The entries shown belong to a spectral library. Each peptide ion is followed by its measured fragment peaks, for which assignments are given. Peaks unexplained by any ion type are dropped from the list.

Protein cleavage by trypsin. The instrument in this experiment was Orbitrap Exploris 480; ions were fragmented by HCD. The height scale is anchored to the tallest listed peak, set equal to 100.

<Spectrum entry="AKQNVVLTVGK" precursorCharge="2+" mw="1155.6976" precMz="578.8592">
<msms>
  <ion mz="129.1029" intensity="100" ann="y1-H2O"/>
  <ion mz="130.0875" intensity="10" ann="y1-NH3"/>
  <ion mz="147.1140" intensity="13" ann="y1"/>
  <ion mz="200.1399" intensity="26" ann="b2"/>
  <ion mz="204.1351" intensity="32" ann="y2"/>
  <ion mz="303.2061" intensity="10" ann="y3"/>
  <ion mz="328.1996" intensity="16" ann="b3"/>
  <ion mz="404.2530" intensity="14" ann="y4"/>
  <ion mz="442.2355" intensity="6" ann="b4"/>
  <ion mz="470.2835" intensity="9" ann="y9-H2O++"/>
  <ion mz="517.3369" intensity="18" ann="y5"/>
  <ion mz="541.3071" intensity="6" ann="b5"/>
  <ion mz="543.3418" intensity="17" ann="y10++"/>
  <ion mz="570.3467" intensity="9" ann="p-NH3++"/>
  <ion mz="616.4085" intensity="23" ann="y6"/>
  <ion mz="715.4641" intensity="11" ann="y7"/>
  <ion mz="753.4576" intensity="7" ann="b7"/>
  <ion mz="829.5173" intensity="27" ann="y8"/>
  <ion mz="854.5089" intensity="9" ann="b8"/>
  <ion mz="940.5505" intensity="16" ann="y9-NH3"/>
  <ion mz="957.5760" intensity="30" ann="y9"/>
</msms>
</Spectrum>
ID confidence: 0.99